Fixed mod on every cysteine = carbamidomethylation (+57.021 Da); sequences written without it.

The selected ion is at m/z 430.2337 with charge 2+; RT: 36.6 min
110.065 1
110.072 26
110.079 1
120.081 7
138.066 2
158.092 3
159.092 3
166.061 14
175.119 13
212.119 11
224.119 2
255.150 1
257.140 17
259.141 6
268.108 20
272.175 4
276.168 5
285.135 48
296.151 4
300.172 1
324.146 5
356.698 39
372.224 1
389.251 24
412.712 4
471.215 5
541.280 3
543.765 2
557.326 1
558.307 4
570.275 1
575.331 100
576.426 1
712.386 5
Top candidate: FHWLTR, probability 99%
Chemical formula: C42H58N12O8
Calculated monoisotopic mass: 858.4501 Da
Explained intensity: 84%
Backbone bonds with an ion: 5 of 5
From protein: 2-hydroxyacyl-CoA lyase 1 (HACL1, Q9UJ83)
Protein positions: 570-575
Species: Homo sapiens
Neutral mass: 858.453 Da
Residues the ladder does not order: none
Assigned peaks: 575.33 (y4) | 285.14 (b2) | 356.70 (y5^2+) | 110.07 (immonium H) | 389.25 (y3) | 257.14 (a2) | 175.12 (y1) | 120.08 (immonium F) | 259.14 (y2-NH3) | 471.22 (b3) | 324.15 (int HW) | 276.17 (y2) | 712.39 (y5) | 296.15 (int HW-CO) | 272.18 (int WL-CO) | 558.31 (y4-NH3) | 158.09 (y1-NH3) | 159.09 (immonium W) | 300.17 (int WL) | 372.22 (y3-NH3) | 557.33 (y4-H2O)

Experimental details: Origin (species): Homo sapiens. Tandem mass spectra were obtained by HCD.